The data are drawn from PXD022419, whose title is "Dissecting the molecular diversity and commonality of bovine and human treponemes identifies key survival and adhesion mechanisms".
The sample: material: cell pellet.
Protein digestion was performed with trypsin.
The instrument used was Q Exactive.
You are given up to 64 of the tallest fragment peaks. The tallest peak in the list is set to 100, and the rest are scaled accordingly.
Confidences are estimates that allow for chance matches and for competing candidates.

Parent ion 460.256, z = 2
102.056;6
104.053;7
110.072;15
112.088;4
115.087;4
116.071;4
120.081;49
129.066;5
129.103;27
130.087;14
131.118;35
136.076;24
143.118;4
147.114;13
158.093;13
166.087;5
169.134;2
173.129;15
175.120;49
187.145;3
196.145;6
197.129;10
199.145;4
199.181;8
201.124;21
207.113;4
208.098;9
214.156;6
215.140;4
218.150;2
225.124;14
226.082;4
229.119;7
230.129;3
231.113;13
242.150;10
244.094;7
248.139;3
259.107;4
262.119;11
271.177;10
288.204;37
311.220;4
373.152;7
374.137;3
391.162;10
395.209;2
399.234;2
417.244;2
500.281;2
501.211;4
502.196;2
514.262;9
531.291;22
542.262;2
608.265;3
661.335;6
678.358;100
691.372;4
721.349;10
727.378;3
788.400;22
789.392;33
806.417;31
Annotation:
| m/z | ion |
|---|---|
| 175.120 | y1 |
| 288.204 | y2 |
| 417.244 | y3 |
| 531.291 | y4 |
| 678.358 | y5 |
| 806.417 | y6 |
| 242.150 | b2 |
| 158.093 | y1-NH3 |
| 271.177 | y2-NH3 |
| 399.234 | y3-H2O |
| 514.262 | y4-NH3 |
| 661.335 | y5-NH3 |
| 788.400 | y6-H2O |
| 789.392 | y6-NH3 |
| 225.124 | b2-NH3 |
| 727.378 | b6-H2O |
| 214.156 | a2 |
| 226.082 | internal-NE-H2O |
| 244.094 | internal-NE |
| 262.119 | internal-FN |
| 373.152 | internal-FNE-H2O |
| 391.162 | internal-FNE |
| 102.056 | imm(E) |
| 112.088 | imm(R-NH3) |
| 120.081 | imm(F) |
Putative peptide: IQFNELR, firm
Elemental formula: C41H66N12O12
Measured neutral mass: 918.497 Da